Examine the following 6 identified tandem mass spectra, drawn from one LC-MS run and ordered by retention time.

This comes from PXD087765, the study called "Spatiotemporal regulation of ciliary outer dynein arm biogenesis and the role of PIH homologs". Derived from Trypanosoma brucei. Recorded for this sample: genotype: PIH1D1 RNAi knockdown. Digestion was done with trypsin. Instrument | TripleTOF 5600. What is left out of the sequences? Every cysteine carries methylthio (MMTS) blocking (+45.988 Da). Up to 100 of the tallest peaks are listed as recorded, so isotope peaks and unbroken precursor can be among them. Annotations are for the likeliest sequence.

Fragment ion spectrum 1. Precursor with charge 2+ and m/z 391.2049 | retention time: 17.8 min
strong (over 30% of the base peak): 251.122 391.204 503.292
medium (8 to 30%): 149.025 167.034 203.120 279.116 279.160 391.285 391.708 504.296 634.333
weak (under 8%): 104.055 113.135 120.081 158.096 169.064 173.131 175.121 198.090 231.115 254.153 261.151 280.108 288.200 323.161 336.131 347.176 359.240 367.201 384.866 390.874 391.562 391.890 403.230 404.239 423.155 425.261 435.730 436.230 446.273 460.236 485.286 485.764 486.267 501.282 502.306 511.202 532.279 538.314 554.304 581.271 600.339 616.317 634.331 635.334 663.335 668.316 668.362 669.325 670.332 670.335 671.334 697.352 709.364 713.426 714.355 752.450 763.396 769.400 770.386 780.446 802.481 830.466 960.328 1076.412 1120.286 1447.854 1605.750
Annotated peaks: [(175.121, "y1 +R"), (288.200, "y2 +L"), (359.240, "y3 +A"), (446.273, "y4 +S"), (503.292, "y5 +G"), (634.333, "y6 +M"), (279.116, "b2 +FM"), (485.286, "y5-H2O"), (486.267, "y5-NH3"), (616.317, "y6-H2O"), (251.122, "a2"), (391.204, "prec 2+"), (104.055, "M immonium"), (120.081, "F immonium"), (391.708, "prec 2+ iso1"), (504.296, "y5 iso1"), (635.334, "y6 iso1")]
Peptide call: FMGSALR
Estimated confidence: 99%
Formula: C34H56N10O9S
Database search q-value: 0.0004
Species: Trypanosoma brucei
Measured neutral mass: 780.395 Da

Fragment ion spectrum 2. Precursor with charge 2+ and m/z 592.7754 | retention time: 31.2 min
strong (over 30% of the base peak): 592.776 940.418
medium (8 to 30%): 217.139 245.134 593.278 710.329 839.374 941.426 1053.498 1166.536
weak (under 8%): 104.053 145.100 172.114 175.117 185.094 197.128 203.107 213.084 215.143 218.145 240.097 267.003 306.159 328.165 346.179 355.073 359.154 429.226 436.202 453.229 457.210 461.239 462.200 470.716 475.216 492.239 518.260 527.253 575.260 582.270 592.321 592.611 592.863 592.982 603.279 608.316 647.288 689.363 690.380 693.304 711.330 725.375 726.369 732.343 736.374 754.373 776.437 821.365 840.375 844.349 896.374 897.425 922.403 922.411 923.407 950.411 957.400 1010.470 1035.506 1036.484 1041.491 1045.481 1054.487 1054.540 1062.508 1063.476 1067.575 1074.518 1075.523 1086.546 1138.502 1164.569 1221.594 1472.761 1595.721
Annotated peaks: [(175.117, "y1 +R"), (306.159, "y2 +M"), (453.229, "y3 +F"), (582.270, "y4 +E"), (710.329, "y5 +Q"), (839.374, "y6 +E"), (940.418, "y7 +T"), (470.716, "y7 2+"), (1053.498, "y8 +L"), (527.253, "y8 2+"), (245.134, "b2 +ML"), (346.179, "b3 +T"), (475.216, "b4 +E"), (603.279, "b5 +Q"), (436.202, "y3-NH3"), (693.304, "y5-NH3"), (821.365, "y6-H2O"), (922.411, "y7-H2O"), (923.407, "y7-NH3"), (462.200, "y7-NH3 2+"), (1035.506, "y8-H2O"), (1036.484, "y8-NH3"), (518.260, "y8-H2O 2+"), (328.165, "b3-H2O"), (457.210, "b4-H2O"), (217.139, "a2"), (592.776, "prec 2+"), (197.128, "int. LT-H2O"), (215.143, "int. LT"), (359.154, "int. TEQ"), (104.053, "M immonium"), (218.145, "a2 iso1"), (593.278, "prec 2+ iso1"), (711.330, "y5 iso1"), (840.375, "y6 iso1"), (941.426, "y7 iso1"), (1054.487, "y8 iso1")]
Peptide call: MLTEQEFMR
Estimated confidence: 99%
Formula: C50H81N13O16S2
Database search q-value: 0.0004
Species: Trypanosoma brucei
Measured neutral mass: 1183.536 Da

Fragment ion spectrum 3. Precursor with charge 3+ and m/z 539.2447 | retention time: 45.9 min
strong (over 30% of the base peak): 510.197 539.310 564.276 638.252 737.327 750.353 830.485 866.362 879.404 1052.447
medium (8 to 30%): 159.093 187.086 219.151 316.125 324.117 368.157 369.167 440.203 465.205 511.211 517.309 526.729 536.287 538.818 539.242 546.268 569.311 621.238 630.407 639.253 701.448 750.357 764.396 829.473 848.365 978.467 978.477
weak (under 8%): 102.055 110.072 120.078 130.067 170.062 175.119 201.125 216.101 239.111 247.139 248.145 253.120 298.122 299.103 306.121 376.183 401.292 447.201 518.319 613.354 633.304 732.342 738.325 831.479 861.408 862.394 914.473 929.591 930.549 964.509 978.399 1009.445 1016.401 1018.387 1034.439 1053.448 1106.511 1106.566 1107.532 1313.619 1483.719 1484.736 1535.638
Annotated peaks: [(175.119, "y1 +R"), (324.117, "y2 +C"), (510.197, "y3 +W"), (638.252, "y4 +Q"), (737.327, "y5 +V"), (369.167, "y5 2+"), (866.362, "y6 +E"), (1052.447, "y7 +W"), (526.729, "y7 2+"), (239.111, "b2 +HT"), (368.157, "b3 +E"), (465.205, "b4 +P"), (564.276, "b5 +V"), (750.357, "b6 +W"), (879.404, "b7 +E"), (440.203, "b7 2+"), (978.467, "b8 +V"), (1106.511, "b9 +Q"), (621.238, "y4-NH3"), (848.365, "y6-H2O"), (1034.439, "y7-H2O"), (447.201, "b4-H2O"), (546.268, "b5-H2O"), (732.342, "b6-H2O"), (861.408, "b7-H2O"), (536.287, "a5"), (539.242, "prec 3+"), (298.122, "int. WE-H2O"), (316.125, "int. WE"), (102.055, "E immonium"), (110.072, "H immonium"), (159.093, "W immonium"), (639.253, "y4 iso1"), (738.325, "y5 iso1"), (1053.448, "y7 iso1"), (1107.532, "b9 iso1")]
Peptide call: HTEPVWEVQWCR
Estimated confidence: 99%
Formula: C72H102N20O19S2
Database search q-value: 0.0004
Species: Trypanosoma brucei
Measured neutral mass: 1614.712 Da

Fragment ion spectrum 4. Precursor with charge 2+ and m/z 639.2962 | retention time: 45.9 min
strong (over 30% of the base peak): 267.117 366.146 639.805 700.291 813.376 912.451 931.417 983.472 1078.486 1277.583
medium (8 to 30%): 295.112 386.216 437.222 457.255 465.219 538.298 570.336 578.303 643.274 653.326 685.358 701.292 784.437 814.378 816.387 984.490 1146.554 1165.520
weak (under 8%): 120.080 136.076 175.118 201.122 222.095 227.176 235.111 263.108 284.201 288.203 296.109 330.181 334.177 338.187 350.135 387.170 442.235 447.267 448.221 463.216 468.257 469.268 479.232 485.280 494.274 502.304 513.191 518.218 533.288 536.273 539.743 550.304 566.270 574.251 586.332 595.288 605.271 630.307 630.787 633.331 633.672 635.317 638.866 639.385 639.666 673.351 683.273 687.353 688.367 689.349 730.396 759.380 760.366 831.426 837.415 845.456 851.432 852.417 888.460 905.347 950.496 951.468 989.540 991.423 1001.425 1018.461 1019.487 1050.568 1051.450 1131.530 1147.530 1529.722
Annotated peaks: [(175.118, "y1 +R"), (338.187, "y2 +Y"), (494.274, "y4 +GV"), (643.274, "y5 +C"), (700.291, "y6 +G"), (813.376, "y7 +L"), (912.451, "y8 +V"), (983.472, "y9 +A"), (1146.554, "y10 +Y"), (295.112, "b2 +MY"), (366.146, "b3 +A"), (465.219, "b4 +V"), (578.303, "b5 +L"), (635.317, "b6 +G"), (683.273, "y6-NH3"), (448.221, "y8-NH3 2+"), (267.117, "a2"), (437.222, "a4"), (550.304, "a5"), (630.307, "prec-H2O 2+"), (630.787, "prec-NH3 2+"), (1277.583, "prec"), (235.111, "int. YA"), (284.201, "int. AVL"), (334.177, "int. YAV"), (447.267, "int. YAVL"), (136.076, "Y immonium"), (701.292, "y6 iso1"), (814.378, "y7 iso1"), (984.490, "y9 iso1")]
Peptide call: MYAVLGCGVYR
Estimated confidence: 99%
Formula: C56H88N14O14S3
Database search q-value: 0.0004
Species: Trypanosoma brucei
Measured neutral mass: 1276.578 Da

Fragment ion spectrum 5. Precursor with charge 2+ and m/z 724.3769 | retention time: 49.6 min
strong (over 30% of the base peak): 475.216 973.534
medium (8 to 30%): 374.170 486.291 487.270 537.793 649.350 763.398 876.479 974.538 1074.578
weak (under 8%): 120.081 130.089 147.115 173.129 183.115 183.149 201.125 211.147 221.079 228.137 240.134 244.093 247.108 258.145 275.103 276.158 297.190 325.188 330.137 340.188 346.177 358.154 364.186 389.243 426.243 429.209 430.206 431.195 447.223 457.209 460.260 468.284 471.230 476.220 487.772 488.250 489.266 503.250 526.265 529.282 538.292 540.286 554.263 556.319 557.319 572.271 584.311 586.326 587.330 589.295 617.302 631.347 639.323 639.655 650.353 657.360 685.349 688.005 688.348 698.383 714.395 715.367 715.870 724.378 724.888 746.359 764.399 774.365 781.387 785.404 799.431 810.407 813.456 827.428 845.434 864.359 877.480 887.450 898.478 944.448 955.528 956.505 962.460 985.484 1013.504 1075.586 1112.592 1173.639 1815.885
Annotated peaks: [(147.115, "y1 +K"), (276.158, "y2 +E"), (389.243, "y3 +L"), (486.291, "y4 +P"), (649.350, "y5 +Y"), (763.398, "y6 +N"), (876.479, "y7 +L"), (973.534, "y8 +P"), (487.270, "y8 2+"), (1074.578, "y9 +T"), (537.793, "y9 2+"), (1173.639, "y10 +V"), (275.103, "b2 +(-17.03)-QY"), (374.170, "b3 +V"), (475.216, "b4 +T"), (572.271, "b5 +P"), (685.349, "b6 +L"), (962.460, "b8 +NY"), (130.089, "y1-NH3"), (258.145, "y2-H2O"), (468.284, "y4-H2O"), (631.347, "y5-H2O"), (955.528, "y8-H2O"), (956.505, "y8-NH3"), (529.282, "y9-NH3 2+"), (457.209, "b4-H2O"), (554.263, "b5-H2O"), (781.387, "b7-H2O"), (944.448, "b8-H2O"), (247.108, "a2"), (346.177, "a3"), (447.223, "a4"), (657.360, "a6"), (715.367, "prec-H2O 2+"), (724.378, "prec 2+"), (173.129, "int. VT-CO"), (183.115, "int. VT-H2O"), (183.149, "int. PL-CO"), (201.125, "int. VT"), (211.147, "int. PL"), (228.137, "int. LN"), (325.188, "int. PLN"), (340.188, "int. PLE"), (364.186, "int. YVT"), (488.250, "int. PLNY"), (503.250, "int. YPLE"), (698.383, "int. PLNYPL"), (476.220, "b4 iso1"), (487.772, "y8 2+ iso1"), (538.292, "y9 2+ iso1"), (650.353, "y5 iso1"), (715.870, "prec-H2O 2+ iso1"), (724.888, "prec 2+ iso1"), (764.399, "y6 iso1"), (877.480, "y7 iso1"), (974.538, "y8 iso1"), (1075.586, "y9 iso1")]
Peptide call: (-17.03)-QYVTPLNYPLEK
Estimated confidence: 99%
Formula: C69H102N14O20
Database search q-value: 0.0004
Species: Trypanosoma brucei
Measured neutral mass: 1446.739 Da

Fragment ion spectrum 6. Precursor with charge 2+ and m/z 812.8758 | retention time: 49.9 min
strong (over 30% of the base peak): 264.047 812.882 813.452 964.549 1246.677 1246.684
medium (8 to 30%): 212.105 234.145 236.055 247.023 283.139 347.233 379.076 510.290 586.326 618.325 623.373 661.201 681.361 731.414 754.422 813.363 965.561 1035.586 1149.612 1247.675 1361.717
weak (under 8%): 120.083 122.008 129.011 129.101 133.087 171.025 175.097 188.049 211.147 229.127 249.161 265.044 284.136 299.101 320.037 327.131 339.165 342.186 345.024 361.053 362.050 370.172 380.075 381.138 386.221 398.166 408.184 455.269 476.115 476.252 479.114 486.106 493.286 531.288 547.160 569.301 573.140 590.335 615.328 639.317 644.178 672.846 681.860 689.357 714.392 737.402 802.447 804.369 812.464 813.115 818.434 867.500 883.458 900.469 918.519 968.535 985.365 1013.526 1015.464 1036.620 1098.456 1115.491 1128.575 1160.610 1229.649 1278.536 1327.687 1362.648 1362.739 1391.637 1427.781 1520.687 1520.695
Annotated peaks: [(234.145, "y2 +SK"), (347.233, "y3 +I"), (510.290, "y4 +Y"), (623.373, "y5 +L"), (754.422, "y6 +M"), (867.500, "y7 +L"), (964.549, "y8 +P"), (1035.586, "y9 +A"), (1149.612, "y10 +N"), (1246.684, "y11 +P"), (1361.717, "y12 +D"), (681.361, "y12 2+"), (264.047, "b2 +NC"), (379.076, "b3 +D"), (476.115, "b4 +P"), (661.201, "b6 +NA"), (1115.491, "b10"), (1278.536, "b11 +Y"), (1391.637, "b12 +I"), (129.101, "y1-H2O"), (737.402, "y6-NH3"), (1229.649, "y11-NH3"), (615.328, "y11-NH3 2+"), (672.846, "y12-NH3 2+"), (247.023, "b2-NH3"), (361.053, "b3-H2O"), (362.050, "b3-NH3"), (573.140, "b5-NH3"), (644.178, "b6-NH3"), (985.365, "b9-NH3"), (1098.456, "b10-NH3"), (236.055, "a2"), (804.369, "prec-NH3 2+"), (812.882, "prec 2+"), (211.147, "int. PL"), (212.105, "int. PN"), (283.139, "int. PNA"), (327.131, "int. DPN"), (342.186, "int. PLM"), (398.166, "int. DPNA"), (455.269, "int. PLML"), (618.325, "int. PLMLY"), (731.414, "int. PLMLYI"), (380.075, "b3 iso1"), (681.860, "y12 2+ iso1"), (965.561, "y8 iso1"), (1247.675, "y11 iso1"), (1362.739, "y12 iso1")]
Peptide call: NCDPNAPLMLYISK
Estimated confidence: 99%
Formula: C70H113N17O21S3
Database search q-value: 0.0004
Species: Trypanosoma brucei
Measured neutral mass: 1623.737 Da